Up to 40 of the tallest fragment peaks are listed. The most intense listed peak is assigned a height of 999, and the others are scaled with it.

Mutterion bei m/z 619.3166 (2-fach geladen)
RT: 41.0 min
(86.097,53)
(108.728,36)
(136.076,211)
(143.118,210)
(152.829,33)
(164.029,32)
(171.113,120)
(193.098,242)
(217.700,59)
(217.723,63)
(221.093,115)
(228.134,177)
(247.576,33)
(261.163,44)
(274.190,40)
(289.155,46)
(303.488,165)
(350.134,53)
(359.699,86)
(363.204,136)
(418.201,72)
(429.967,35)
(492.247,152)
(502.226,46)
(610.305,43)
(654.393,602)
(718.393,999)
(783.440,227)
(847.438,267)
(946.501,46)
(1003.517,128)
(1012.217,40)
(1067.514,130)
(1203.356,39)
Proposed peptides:
- GLGYEPTVM[Oxidation]VR [0.99]
Modified residues: oxidation on M9 | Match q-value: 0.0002 | Measured neutral mass: 1236.619 Da | Order taken from the database: G1-L2, P6-M9, V10-R11
Peak annotations:
- 274.190: y(2)
- 718.393: y(6)
- 359.699: y(6) 2+
- 847.438: y(7)
- 1067.514: y(9)
- 171.113: b(2)
- 228.134: b(3)
- 654.393: y(6)-CH4SO
- 783.440: y(7)-CH4SO
- 946.501: y(8)-CH4SO
- 1003.517: y(9)-CH4SO
- 502.226: b(5)-H2O
- 143.118: a(2)
- 610.305: p-H2O 2+
- 193.098: internal GY-CO
- 221.093: internal GY
- 350.134: internal GYE
- 86.097: imm. L/I
- 136.076: imm. Y

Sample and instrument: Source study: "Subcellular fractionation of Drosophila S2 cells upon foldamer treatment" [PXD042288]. The sample originates from Drosophila melanogaster. The sample: material: cultured cells; medium: Schneider's Drosophila medium; time: 48 h. The enzyme used for digestion was trypsin. MS2 spectra: HCD, acquired on Q Exactive HF.